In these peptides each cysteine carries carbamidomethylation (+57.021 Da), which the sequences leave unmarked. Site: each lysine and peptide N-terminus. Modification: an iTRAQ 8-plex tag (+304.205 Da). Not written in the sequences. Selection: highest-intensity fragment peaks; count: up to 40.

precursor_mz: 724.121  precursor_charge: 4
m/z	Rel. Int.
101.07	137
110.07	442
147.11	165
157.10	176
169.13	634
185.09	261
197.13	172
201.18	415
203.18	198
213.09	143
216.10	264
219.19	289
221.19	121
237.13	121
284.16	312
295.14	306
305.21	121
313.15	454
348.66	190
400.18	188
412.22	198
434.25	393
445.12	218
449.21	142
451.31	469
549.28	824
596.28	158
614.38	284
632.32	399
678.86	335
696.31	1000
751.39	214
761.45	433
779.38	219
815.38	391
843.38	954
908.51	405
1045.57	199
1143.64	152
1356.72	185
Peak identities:
- 101.07: immonium Q
- 110.07: immonium H
- 157.10: internal SP-28
- 169.13: internal PV-28
- 185.09: internal SP
- 197.13: internal PV
- 213.09: internal PD
- 216.10: internal SQ
- 237.13: internal VH
- 284.16: internal PVS
- 295.14: internal FF
- 305.21: cleaved tag
- 313.15: internal PSQ
- 400.18: internal SPSQ
- 412.22: internal PSQV
- 434.25: b1
- 449.21: internal PDVH
- 451.31: y1
- 549.28: b2
- 596.28: internal PDVHF
- 614.38: y2
- 632.32: b3-64
- 678.86: y8(2+)
- 696.31: b3
- 761.45: y3
- 779.38: b4-64
- 815.38: a4
- 843.38: b4
- 908.51: y4
- 1045.57: y5
- 1356.72: y8
ID: EDM[Oxidation]FPVSPSQVPDVHFFYK
Confidence: almost certain, 99%
Explained intensity: 85%
Source protein: Similar to RIKEN cDNA 9330182L06 (Predicted), isoform CRA_a (Elapor2, A6K224)
Residues: 799-817
Precursor neutral mass: 2892.455 Da

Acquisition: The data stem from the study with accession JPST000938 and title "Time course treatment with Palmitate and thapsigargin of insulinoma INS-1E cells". Taxonomy: Rattus rattus. Sample details: material: INS-1E insulinoma cells; strain: INS-1E. Proteolysis: trypsin. Mass spectrometer LTQ Orbitrap Velos, fragmentation HCD.